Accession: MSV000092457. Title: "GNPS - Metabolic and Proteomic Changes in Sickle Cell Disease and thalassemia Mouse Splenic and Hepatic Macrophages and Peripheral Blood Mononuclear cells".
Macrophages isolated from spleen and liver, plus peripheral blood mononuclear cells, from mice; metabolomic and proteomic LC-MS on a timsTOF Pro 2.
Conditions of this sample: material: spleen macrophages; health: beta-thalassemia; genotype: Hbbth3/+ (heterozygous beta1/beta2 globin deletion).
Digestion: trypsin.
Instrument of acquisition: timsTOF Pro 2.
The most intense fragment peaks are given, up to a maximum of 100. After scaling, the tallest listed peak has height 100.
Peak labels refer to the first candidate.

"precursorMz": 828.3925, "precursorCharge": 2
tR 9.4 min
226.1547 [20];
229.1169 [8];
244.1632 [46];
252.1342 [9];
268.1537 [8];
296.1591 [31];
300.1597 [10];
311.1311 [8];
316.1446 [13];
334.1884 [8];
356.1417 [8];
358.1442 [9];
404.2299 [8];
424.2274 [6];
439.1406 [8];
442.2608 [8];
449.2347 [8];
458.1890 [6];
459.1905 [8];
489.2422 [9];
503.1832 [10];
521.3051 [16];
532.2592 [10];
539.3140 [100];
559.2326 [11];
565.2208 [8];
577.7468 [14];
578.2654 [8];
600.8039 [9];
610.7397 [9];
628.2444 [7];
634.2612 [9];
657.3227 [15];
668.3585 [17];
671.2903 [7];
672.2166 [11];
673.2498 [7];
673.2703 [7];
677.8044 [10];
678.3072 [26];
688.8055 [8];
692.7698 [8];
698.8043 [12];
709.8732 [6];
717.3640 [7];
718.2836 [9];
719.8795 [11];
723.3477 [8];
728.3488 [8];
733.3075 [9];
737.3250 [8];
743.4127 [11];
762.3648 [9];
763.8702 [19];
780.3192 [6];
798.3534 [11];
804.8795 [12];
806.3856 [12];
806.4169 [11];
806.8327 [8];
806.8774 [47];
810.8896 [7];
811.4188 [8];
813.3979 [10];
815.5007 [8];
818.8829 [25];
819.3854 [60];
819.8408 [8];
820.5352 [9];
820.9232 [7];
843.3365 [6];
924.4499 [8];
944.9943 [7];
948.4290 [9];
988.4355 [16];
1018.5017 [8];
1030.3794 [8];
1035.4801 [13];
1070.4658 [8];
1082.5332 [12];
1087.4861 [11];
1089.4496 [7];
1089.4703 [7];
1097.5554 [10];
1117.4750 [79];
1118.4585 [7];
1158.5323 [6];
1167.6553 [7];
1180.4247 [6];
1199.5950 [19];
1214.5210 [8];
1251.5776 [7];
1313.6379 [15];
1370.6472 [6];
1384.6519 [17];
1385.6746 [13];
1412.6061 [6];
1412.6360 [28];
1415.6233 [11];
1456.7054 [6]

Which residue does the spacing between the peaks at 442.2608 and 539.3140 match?
The spacing of 97.0532 matches proline (P), whose residue mass is 97.0528.

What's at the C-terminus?
K, lysine.

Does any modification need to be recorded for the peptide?
None.

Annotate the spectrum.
{"y2 +PK": 244.1632, "y4 +PT": 442.2608, "y5 +P": 539.3140, "y6 +E": 668.3585, "y10": 1097.5554, "y12 +DT": 1313.6379, "y12²⁺": 657.3227, "y13 +A": 1384.6519, "y14²⁺ +A": 728.3488, "y15²⁺ +A": 763.8702, "b5": 458.1890, "b6 +T": 559.2326, "b10": 988.4355, "b11 +E": 1117.4750, "b12 +P": 1214.5210, "b14 +PT": 1412.6360, "y2-H2O": 226.1547, "y5-H2O": 521.3051, "b7-H2O": 628.2444, "a11": 1089.4703, "precursor-H2O²⁺": 819.3854, "PPT internal": 296.1591, "EEP internal": 356.1417}

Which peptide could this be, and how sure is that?
1. EAAADTSGREEPPTPK (confidence 99%)

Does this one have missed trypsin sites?
1 altogether: after R9.

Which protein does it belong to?
Formin-like protein 1 (Fmnl1, Q9JL26), residues 1005 to 1020.

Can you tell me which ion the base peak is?
m/z 539.3140: y5, the last 5 residues (PPTPK), charge 1+.